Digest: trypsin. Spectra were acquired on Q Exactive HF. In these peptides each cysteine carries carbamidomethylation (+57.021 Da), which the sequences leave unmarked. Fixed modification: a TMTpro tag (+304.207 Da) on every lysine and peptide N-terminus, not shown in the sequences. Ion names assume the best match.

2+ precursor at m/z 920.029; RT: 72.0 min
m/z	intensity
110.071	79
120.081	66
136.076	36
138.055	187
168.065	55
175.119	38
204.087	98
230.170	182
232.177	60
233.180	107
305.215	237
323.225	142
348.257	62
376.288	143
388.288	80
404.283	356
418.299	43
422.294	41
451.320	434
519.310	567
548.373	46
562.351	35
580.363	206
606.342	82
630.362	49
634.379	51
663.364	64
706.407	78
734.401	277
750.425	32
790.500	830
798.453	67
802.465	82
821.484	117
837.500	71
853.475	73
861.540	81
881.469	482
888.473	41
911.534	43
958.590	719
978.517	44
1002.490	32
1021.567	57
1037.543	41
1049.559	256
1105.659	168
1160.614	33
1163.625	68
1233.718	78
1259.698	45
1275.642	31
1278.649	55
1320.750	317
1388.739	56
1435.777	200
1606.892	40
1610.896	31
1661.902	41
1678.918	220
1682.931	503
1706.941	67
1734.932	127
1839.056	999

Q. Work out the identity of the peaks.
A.
m/z 1839.056: prec
m/z 790.500: y4
m/z 958.590: y6
m/z 519.310: b2
m/z 881.469: b6
m/z 451.320: y1
m/z 404.283: b1
m/z 1320.750: y10
m/z 734.401: b5
m/z 1049.559: b8
m/z 305.215: tag ion
m/z 580.363: y2
m/z 1435.777: y11
m/z 1105.659: y7
m/z 376.288: a1
m/z 606.342: b3
m/z 861.540: y5
m/z 706.407: a5
m/z 1233.718: y9
m/z 853.475: a6
m/z 120.081: immonium F
m/z 663.364: b4
m/z 1021.567: a8
m/z 1388.739: b11
m/z 1259.698: b10
m/z 978.517: b7
m/z 562.351: y2-H2O

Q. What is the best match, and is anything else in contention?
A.
1) VN(deam)SGAFPAPIEK - confident

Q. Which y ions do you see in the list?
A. y1, y2, y4, y5, y6, y7, y9, y10 and y11.

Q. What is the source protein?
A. Ig gamma-2A chain C region (Igg-2a, P20760), residues 198 to 209 (not unique: other genes encoding it, 3).

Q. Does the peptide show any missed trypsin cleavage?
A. Missed cleavages: none.